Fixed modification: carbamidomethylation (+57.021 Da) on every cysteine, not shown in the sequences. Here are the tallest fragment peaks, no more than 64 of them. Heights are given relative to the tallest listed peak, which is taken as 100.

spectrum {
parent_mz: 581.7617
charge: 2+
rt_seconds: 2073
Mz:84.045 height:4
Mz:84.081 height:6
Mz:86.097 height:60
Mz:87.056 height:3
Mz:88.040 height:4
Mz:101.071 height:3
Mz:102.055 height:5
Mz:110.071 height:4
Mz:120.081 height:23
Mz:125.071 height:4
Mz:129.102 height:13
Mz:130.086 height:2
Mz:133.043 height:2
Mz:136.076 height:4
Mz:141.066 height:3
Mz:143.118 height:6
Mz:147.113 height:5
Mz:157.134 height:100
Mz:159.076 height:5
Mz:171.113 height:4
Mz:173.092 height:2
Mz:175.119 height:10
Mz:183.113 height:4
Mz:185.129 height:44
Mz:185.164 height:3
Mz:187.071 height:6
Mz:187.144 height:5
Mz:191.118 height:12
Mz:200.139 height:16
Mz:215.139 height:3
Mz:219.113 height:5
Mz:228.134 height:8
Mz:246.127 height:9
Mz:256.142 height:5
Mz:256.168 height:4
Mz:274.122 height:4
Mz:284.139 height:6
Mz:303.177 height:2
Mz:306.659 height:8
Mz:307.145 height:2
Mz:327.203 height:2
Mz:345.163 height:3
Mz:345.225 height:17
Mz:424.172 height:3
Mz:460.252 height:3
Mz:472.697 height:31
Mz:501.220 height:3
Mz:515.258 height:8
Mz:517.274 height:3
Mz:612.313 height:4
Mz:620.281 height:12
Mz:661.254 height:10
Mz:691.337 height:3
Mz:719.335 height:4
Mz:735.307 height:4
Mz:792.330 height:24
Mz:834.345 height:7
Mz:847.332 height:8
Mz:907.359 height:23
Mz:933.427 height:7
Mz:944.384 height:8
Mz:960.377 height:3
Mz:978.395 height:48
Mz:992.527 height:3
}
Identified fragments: 175.12 (y1 +R); 345.23 (y3 +GL); 460.25 (y4 +D); 620.28 (y5 +C); 735.31 (y6 +D); 792.33 (y7 +G); 907.36 (y8 +D); 978.40 (y9 +A); 185.13 (b2 +AI); 256.17 (b3 +A); 960.38 (y9-H2O); 157.13 (a2); 143.12 (int(GL-CO)); 159.08 (int(AD-CO)); 171.11 (int(GL)); 187.07 (int(AD)); 86.10 (imm L/I); 88.04 (imm D); 133.04 (imm C(cam))
Sequence: AIADGDCDGLR - 0.99
Modifications: only the fixed ones; Chemical formula: C45H75N15O19S; Theoretical neutral mass: 1161.5084 Da; Mass error: +0.4 ppm; Matched intensity: 57%; Backbone bonds with an ion: 8 of 10; Residues whose order the peaks leave open: A1-I2, G9-L10

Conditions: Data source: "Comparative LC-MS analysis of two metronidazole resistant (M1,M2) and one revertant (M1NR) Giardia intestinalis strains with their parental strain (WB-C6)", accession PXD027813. The sample is from Giardia lamblia ATCC 50803. Experimental condition: material: trophozoite cells; medium: TYI-S-33; strain: WB-C6; genotype: parental, metronidazole sensitive. Protein cleavage by trypsin. Instrument used: Q Exactive Plus. Fragmentation used: HCD.